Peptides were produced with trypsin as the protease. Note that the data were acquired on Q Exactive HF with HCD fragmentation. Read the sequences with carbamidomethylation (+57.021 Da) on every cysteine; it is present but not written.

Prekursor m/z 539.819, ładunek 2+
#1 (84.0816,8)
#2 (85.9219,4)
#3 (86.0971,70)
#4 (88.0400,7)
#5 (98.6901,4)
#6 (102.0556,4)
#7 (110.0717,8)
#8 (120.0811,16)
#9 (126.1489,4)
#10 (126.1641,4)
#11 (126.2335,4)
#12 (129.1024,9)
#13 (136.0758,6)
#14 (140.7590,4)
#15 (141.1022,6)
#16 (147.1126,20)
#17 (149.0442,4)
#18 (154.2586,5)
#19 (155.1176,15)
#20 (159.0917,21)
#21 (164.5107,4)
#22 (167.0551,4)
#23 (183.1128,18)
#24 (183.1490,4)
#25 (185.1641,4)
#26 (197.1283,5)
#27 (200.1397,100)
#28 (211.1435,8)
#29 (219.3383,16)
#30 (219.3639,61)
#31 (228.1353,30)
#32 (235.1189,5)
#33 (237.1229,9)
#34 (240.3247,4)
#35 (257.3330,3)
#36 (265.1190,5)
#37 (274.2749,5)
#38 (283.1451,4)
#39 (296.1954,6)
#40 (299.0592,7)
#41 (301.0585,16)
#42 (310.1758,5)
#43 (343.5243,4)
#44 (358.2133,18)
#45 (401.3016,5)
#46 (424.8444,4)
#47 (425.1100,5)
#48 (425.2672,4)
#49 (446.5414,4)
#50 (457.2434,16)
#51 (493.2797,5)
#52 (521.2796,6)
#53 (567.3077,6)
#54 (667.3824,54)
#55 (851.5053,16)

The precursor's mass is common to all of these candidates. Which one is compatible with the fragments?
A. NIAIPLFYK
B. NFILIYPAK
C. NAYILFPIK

A
Matched b and y ion counts: 6 for A, 1 for B and 1 for C.

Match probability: 98%
Peak annotations:
mz,ion
84.0816,K-NH3 immonium
86.0971,L/I immonium
120.0811,F immonium
129.1024,y1-H2O
136.0758,Y immonium
147.1126,y1
183.1490,int IP-CO
200.1397,a2
211.1435,int IP
228.1353,b2
310.1758,y2
358.2133,int PLF
457.2434,y3
521.2796,int PLFY
667.3824,y5
851.5053,y7